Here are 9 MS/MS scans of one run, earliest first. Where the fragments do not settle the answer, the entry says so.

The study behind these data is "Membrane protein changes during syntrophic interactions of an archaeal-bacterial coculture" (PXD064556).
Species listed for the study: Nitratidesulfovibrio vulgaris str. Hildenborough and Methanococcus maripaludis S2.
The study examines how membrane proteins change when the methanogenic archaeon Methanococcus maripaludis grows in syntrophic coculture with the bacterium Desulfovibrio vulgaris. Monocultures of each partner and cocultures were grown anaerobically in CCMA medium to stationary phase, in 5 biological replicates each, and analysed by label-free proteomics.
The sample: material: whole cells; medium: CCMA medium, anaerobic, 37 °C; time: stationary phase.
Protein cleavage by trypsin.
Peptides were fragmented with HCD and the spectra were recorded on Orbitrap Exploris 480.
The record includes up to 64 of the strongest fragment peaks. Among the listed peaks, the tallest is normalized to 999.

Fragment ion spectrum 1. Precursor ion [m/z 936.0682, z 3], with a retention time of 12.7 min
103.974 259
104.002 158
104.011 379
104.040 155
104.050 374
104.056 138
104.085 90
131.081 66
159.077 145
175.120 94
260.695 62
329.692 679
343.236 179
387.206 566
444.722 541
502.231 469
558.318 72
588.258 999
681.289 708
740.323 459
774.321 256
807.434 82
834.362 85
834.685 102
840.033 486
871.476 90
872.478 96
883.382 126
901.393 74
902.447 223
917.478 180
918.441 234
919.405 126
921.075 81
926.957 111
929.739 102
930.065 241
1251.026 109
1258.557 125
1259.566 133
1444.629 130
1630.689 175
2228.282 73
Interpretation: SAEPSDTVERADADADGDDDDAQQRR as its M+1 isotope, 90%
Modifications: none | Organism: Nitratidesulfovibrio vulgaris
Fragment annotation: a2 (131.081); b2 (159.077); y1 (175.120); y5++ (329.692); y6++ (387.206); y7++ (444.722); y8++ (502.231); y10++ (588.258); y12++ (681.289); y14++ (774.321); y23+++ (840.033); precursor-H2O+++ (929.739); precursor-NH3+++ (930.065); y23-NH3++ (1251.026); b12 (1258.557); b12 M+1 (1259.566); b14 (1444.629); b16 (1630.689)

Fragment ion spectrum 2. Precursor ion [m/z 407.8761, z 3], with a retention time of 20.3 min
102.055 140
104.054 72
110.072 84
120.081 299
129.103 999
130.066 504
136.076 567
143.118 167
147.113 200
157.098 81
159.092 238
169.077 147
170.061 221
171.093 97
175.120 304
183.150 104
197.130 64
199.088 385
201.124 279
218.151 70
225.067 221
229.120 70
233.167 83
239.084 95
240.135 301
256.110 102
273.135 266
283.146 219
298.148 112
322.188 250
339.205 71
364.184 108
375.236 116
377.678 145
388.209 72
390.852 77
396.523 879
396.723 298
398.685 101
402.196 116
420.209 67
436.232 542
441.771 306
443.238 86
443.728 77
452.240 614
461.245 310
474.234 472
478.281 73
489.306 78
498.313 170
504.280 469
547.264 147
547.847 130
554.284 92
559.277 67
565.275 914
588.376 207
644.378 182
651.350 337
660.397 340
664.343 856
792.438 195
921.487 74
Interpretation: NWEKVENFR, 99%
Modifications: none | Organism: Nitratidesulfovibrio vulgaris
Fragment annotation: Imm-E (102.055); Imm-F (120.081); Imm-W (159.092); y1 (175.120); a2 (273.135); y2 (322.188); y6-NH3++ (388.209); y6++ (396.723); precursor-NH3+++ (402.196); y3 (436.232); y7-H2O++ (452.240); y7++ (461.245); y4-H2O (547.264); y8++ (554.284); y4 (565.275); y5 (664.343); y6 (792.438); y7 (921.487)

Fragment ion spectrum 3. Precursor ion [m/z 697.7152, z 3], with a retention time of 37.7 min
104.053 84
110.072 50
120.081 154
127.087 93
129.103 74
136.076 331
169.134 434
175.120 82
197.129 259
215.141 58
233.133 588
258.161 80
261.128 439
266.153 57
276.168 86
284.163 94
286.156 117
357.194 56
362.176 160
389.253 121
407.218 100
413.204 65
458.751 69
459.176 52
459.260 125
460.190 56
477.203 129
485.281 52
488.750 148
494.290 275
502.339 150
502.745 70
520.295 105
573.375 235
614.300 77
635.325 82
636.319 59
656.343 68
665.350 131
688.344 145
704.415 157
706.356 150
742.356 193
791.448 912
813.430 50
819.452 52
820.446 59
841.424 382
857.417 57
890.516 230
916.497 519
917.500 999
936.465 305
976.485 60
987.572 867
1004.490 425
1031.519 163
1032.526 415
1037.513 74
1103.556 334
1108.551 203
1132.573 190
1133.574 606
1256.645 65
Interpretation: FSELHQVYVPVSMALLTR as its M+1 isotope, 99%
Modifications: none | Organism: Nitratidesulfovibrio vulgaris
Fragment annotation: Imm-M (104.053); Imm-H (110.072); Imm-F (120.081); Imm-Y (136.076); int. VP-CO (169.134); y1 (175.120); int. VP (197.129); int. LT (215.141); y2-H2O (258.161); int. PVS-H2O (266.153); y2 (276.168); int. PVS (284.163); y3 (389.253); int. VYVP (459.260); y9-H2O++ (485.281); y9++ (494.290); y4 (502.339); b8++ (502.745); y5 (573.375); b5 (614.300); y6 (704.415); b6 (742.356); y7 (791.448); a7 (813.430); b7 (841.424); y8 (890.516); y9 (987.572); b8 (1004.490); b9 (1103.556)

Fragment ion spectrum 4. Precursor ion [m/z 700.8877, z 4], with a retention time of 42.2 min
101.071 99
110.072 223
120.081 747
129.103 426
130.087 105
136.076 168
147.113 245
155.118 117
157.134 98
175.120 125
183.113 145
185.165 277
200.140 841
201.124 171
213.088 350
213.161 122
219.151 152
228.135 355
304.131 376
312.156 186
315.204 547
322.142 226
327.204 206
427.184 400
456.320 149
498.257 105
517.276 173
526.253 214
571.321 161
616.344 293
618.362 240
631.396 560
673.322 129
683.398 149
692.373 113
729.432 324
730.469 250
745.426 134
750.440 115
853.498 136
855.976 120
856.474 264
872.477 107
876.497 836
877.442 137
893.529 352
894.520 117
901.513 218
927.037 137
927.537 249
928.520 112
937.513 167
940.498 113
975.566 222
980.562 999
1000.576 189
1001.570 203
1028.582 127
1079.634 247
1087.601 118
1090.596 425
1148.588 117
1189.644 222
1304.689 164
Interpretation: LAGLRDAVGFSPDDLAAKVGVTAADVLR as its M+3 isotope, 60%
Fragment annotation: Imm-F (120.081); a2 (157.134); y1 (175.120); y7 (745.426); b9 (853.498); y17++ (855.976); y17++ M+1 (856.474); y9 (901.513); b19-NH3++ (940.498); b10 (1000.576); b10 M+1 (1001.570); b11 (1087.601)

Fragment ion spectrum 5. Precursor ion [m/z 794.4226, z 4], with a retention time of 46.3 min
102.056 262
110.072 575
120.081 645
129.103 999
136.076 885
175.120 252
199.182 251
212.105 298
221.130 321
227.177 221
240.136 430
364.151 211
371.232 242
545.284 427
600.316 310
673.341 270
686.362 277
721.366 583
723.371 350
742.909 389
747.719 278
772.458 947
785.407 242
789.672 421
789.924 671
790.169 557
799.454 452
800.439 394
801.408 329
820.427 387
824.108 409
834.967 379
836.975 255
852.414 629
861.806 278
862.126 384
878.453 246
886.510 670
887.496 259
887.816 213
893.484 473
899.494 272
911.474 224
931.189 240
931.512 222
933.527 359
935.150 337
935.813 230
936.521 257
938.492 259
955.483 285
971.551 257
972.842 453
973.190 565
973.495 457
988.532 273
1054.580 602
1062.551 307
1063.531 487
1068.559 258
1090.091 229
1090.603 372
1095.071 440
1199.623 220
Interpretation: EKLAVLHEQRDDLAWAVHELVGDFVAGR as its M+1 isotope, 90%
Modifications: none | Organism: Nitratidesulfovibrio vulgaris
Fragment annotation: a1 (102.056); Imm-H (110.072); Imm-F (120.081); y1 (175.120); b2-H2O (240.136); b3 (371.232); y11++ (600.316); y7 (721.366); b19+++ (747.719); b20+++ (785.407); precursor-H2O++++ (789.672); precursor-NH3++++ (789.924); precursor-NH3++++ M+1 (790.169); b14-NH3++ (801.408); y8 (820.427); y23+++ (878.453); y24+++ (911.474); y9 (933.527); y25+++ (935.150); b16++ (938.492); y26+++ (972.842); y10 (1062.551); y19++ (1063.531); y11 (1199.623)

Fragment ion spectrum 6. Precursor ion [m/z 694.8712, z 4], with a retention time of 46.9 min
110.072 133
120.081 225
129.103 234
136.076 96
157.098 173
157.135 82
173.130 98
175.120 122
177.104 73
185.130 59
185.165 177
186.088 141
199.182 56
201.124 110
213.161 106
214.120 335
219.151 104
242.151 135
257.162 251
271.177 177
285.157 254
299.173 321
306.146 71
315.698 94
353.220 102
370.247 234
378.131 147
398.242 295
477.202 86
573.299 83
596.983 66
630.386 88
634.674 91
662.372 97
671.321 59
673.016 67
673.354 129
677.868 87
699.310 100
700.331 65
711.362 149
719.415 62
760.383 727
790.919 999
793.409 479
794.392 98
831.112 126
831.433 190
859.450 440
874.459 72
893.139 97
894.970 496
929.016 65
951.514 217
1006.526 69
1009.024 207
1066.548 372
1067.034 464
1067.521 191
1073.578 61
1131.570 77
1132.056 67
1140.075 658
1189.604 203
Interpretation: VGGALVFDDIAHPELGYLYDIWRR as its M+1 isotope, 99%
Modifications: none | Organism: Nitratidesulfovibrio vulgaris
Fragment annotation: Imm-H (110.072); Imm-F (120.081); a2 (129.103); Imm-Y (136.076); b2 (157.098); int. AL-CO (157.135); y1 (175.120); int. AL (185.130); int. LV-CO (185.165); int. GGA (186.088); int. LV (213.161); b3 (214.120); int. GAL (242.151); a4 (257.162); b4 (285.157); int. GGAL (299.173); y4++ (315.698); a5 (370.247); int. FDD (378.131); b5 (398.242); int. VFDD (477.202); y13+++ (573.299); y14+++ (596.983); y4 (630.386); y15+++ (634.674); y16+++ (673.016); y16+++ M+1 (673.354); y10++ (677.868); b14++ (711.362); y18+++ (760.383); y12++ (790.919); y19+++ (793.409); y20+++ (831.112); y13++ (859.450); y14++ (894.970); y15++ (951.514); y16++ (1009.024); y17++ (1066.548); y18-NH3++ (1131.570); y18++ (1140.075); y19++ (1189.604)

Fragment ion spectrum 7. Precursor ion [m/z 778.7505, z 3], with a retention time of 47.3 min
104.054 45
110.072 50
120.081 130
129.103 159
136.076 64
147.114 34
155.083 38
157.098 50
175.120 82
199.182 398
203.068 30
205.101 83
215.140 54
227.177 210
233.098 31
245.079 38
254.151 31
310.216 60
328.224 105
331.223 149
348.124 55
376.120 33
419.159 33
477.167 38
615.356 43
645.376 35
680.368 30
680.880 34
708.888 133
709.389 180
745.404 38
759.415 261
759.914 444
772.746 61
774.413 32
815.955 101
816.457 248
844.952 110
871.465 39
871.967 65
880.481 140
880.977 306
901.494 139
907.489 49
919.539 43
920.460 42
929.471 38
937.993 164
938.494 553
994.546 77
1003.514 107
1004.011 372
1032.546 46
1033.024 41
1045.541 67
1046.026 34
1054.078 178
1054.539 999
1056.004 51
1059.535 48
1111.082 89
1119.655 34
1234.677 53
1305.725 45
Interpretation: LLTMDEITGMALSTPSLLDRR as its M+1 isotope, 99%
Modifications: none | Organism: Nitratidesulfovibrio vulgaris
Fragment annotation: Imm-M (104.054); y1 (175.120); a2 (199.182); b2 (227.177); b3-H2O (310.216); b3 (328.224); y2 (331.223); int. TMD (348.124); int. MDE (376.120); int. TMDE (477.167); y12++ (680.368); y13++ (708.888); y13++ M+1 (709.389); y14++ (759.415); y14++ M+1 (759.914); precursor-NH3+++ (772.746); y15++ (815.955); y15++ M+1 (816.457); y16-H2O++ (871.465); y16-NH3++ (871.967); y16++ (880.481); y16++ M+1 (880.977); y17-NH3++ (929.471); y17++ (937.993); y17++ M+1 (938.494); y18++ (1003.514); y18++ M+1 (1004.011)

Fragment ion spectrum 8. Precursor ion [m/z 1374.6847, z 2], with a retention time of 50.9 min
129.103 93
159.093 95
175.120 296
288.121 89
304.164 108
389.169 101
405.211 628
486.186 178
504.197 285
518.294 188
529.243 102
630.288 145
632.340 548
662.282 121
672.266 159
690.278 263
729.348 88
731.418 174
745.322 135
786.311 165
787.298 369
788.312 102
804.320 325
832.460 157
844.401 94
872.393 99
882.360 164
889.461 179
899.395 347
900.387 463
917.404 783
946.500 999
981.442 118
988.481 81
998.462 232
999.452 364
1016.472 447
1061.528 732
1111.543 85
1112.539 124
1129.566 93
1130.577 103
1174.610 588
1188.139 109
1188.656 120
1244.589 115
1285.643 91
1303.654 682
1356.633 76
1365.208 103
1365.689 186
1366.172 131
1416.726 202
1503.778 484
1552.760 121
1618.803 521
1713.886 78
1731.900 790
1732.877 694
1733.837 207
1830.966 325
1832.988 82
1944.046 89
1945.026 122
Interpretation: TADTDWNLVLDSLELDGGTVNITER as its M+1 isotope, 99%
Modifications: none | Organism: Nitratidesulfovibrio vulgaris
Fragment annotation: Imm-W (159.093); y1 (175.120); b3 (288.121); y2 (304.164); b4 (389.169); y3 (405.211); b5-H2O (486.186); b5 (504.197); y4 (518.294); int. DWNL (529.243); y5 (632.340); a6 (662.282); b6-H2O (672.266); b6 (690.278); y6 (731.418); b7-H2O (786.311); b7-NH3 (787.298); b7 (804.320); y7 (832.460); b8-H2O (899.395); b8-NH3 (900.387); b8 (917.404); y9 (946.500); a9 (988.481); b9-H2O (998.462); b9-NH3 (999.452); b9 (1016.472); y10 (1061.528); b10-H2O (1111.543); b10-NH3 (1112.539); b10 (1129.566); b10 M+1 (1130.577); y11 (1174.610); b11 (1244.589); y12-H2O (1285.643); y12 (1303.654); y13 (1416.726); y14 (1503.778); y15 (1618.803); y16-H2O (1713.886); y16 (1731.900); y17 (1830.966); y18 (1944.046)

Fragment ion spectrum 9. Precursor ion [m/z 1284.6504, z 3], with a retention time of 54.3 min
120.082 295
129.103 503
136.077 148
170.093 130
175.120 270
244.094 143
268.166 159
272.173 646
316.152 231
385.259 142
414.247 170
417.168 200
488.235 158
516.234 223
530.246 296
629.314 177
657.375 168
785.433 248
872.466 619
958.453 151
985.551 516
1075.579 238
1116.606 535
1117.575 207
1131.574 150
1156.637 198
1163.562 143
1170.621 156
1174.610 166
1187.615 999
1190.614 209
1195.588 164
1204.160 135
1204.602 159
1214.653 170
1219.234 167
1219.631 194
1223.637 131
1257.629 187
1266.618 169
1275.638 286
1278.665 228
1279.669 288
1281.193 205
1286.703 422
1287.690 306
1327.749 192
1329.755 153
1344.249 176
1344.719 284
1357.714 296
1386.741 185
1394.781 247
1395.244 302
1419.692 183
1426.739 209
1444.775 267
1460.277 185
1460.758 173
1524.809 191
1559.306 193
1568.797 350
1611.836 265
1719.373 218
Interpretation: ISDVDVSSEMTEFVRQQ[+0.9840]ILTQSAVAMLSQANSLPR, 35%; alternatively ISDVDVSSEMTEFVRQ[+0.9840]QILTQSAVAMLSQANSLPR, 30%; alternatively ISDVDVSSEMTEFVRQQILTQ[+0.9840]SAVAMLSQANSLPR, 20%
Organism: Nitratidesulfovibrio vulgaris
Fragment annotation (top candidate): Imm-F (120.082); y1 (175.120); y2 (272.173); b3 (316.152); y3 (385.259); b5 (530.246); b6 (629.314); y6 (657.375); y7 (785.433); y8 (872.466); y9 (985.551); y10 (1116.606); b20-H2O++ (1131.574); y11-NH3 (1170.621); y11 (1187.615); b21-H2O++ (1195.588); b21++ (1204.602); precursor-H2O+++ (1278.665); y12 (1286.703); y24++ (1344.719); y13 (1357.714); y25-NH3++ (1386.741); y25++ (1395.244); y14-H2O (1426.739); y14 (1444.775); y26++ (1460.758); y28++ (1568.797); y31++ (1719.373)